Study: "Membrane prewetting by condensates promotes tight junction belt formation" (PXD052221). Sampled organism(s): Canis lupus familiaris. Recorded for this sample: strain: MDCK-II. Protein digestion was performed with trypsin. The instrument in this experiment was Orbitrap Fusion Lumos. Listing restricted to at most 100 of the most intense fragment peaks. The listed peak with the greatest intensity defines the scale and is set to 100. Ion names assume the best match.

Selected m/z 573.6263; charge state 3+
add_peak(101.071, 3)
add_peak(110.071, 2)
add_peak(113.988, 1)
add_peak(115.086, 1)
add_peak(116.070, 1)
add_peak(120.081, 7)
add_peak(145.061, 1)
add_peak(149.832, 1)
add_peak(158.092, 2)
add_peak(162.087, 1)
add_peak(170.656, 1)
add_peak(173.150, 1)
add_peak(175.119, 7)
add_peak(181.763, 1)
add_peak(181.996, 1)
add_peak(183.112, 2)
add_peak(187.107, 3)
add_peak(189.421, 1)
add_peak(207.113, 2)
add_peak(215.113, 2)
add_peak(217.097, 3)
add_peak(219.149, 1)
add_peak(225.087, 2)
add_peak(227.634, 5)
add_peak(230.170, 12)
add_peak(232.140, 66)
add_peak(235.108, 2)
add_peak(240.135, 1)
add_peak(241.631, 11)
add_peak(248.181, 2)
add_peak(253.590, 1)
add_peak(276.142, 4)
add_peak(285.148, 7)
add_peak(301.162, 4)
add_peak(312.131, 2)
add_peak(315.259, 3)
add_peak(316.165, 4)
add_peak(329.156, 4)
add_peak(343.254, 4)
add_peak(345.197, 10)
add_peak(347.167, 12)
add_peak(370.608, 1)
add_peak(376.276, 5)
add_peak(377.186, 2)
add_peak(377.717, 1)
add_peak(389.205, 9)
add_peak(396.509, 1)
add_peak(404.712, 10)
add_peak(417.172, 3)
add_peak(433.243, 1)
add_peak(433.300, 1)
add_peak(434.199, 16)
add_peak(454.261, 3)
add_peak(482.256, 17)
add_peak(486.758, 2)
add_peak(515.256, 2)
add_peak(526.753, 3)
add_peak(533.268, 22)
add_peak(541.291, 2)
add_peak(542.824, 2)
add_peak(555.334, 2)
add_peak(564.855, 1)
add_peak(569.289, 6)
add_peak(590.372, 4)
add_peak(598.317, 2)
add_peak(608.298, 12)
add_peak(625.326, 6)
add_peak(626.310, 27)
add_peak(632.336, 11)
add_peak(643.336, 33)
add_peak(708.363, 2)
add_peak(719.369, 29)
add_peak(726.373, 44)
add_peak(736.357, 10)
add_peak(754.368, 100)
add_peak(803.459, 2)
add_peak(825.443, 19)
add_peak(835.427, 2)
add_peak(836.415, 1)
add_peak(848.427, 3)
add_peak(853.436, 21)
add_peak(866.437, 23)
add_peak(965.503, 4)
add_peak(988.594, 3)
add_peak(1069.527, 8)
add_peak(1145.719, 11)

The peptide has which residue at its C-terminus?
Arginine, i.e. R.

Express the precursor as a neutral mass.
Neutral mass: 1717.857 Da; formula: (m/z − 1.00728) × 3.

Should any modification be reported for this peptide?
Yes, a TMT 6/10/11-plex tag on the N-terminus and deamidation on N12.

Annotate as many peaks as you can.
175.119 y1 +R | 232.140 y2 +G | 347.167 y3 +N(deam) | 434.199 y4 +S | 533.268 y5 +V | 632.336 y6 +V | 719.369 y7 +S | 866.437 y8 +F | 965.503 y9 +V | 345.197 b1 +(tmt)-D | 482.256 b2 +H | 241.631 b2²⁺ | 569.289 b3 +S | 285.148 b3²⁺ | 626.310 b4 +G | 754.368 b5 +Q | 853.436 b6 +V | 643.336 b10²⁺ | 158.092 y1-NH3 | 215.113 y2-NH3 | 329.156 y3-H2O | 417.172 y4-NH3 | 515.256 y5-H2O | 848.427 y8-H2O | 276.142 b3-H2O²⁺ | 608.298 b4-H2O | 736.357 b5-H2O | 835.427 b6-H2O | 836.415 b6-NH3 | 1069.527 b8-H2O | 454.261 a2 | 541.291 a3 | 598.317 a4 | 726.373 a5 | 825.443 a6 | 145.061 internal SG | 187.107 internal SV | 207.113 internal FS-CO | 217.097 internal FS-H2O | 235.108 internal FS | 433.243 internal VFSV | 101.071 imm Q | 110.071 imm H | 120.081 imm F | 230.170 whole tag

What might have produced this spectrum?
1. (tmt)-DHSGQVFSVVSN(deam)GR	0.99

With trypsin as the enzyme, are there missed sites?
None were missed.

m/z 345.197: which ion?
The peak at m/z 345.197 comes from b1, that is, the first residue (D), charge 1+.

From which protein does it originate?
Thrombospondin-1 (THBS1, A0A8I3PPU8), residues 399 to 412 (shared; other genes: 2).